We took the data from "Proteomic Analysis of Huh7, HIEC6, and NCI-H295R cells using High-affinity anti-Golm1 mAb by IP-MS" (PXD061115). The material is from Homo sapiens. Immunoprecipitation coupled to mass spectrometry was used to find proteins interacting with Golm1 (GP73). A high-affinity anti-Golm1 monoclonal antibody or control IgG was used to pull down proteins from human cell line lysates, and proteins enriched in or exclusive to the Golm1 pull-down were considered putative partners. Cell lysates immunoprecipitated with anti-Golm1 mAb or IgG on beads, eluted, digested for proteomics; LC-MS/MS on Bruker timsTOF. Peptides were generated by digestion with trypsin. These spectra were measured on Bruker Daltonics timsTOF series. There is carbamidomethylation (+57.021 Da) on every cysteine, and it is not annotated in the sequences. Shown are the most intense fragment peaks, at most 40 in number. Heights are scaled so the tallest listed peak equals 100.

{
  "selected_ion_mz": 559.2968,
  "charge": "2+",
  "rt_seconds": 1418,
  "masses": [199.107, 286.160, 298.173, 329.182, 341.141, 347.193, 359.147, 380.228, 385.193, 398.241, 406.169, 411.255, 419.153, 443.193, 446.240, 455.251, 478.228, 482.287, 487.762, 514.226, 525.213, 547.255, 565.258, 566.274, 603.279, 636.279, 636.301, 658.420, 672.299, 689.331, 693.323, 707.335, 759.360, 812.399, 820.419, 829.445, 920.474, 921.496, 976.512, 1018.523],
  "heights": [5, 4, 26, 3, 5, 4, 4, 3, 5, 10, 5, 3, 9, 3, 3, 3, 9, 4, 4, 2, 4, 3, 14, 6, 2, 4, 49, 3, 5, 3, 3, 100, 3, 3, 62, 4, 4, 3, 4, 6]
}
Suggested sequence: [+42.0106]-VGVLAASMEAK
Certainty: very likely
Modifications: acetylation on the N-terminus
Chemical formula: C48H84N12O16S
Precursor mass error: -5.2 ppm
Bonds covered: 8 of 10
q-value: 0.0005
Protein's organism: Homo sapiens
Neutral mass: 1116.579 Da
Order not fixed by the main ion series: E9-K11
Interpreted peaks: 199.11 (b_2), 298.17 (b_3), 329.18 (y_3-H2O), 347.19 (y_3), 411.26 (b_4), 478.23 (y_4), 482.29 (b_5), 547.26 (y_5-H2O), 565.26 (y_5), 636.30 (y_6), 689.33 (y_7-H2O), 707.34 (y_7), 820.42 (y_8), 976.51 (y_10)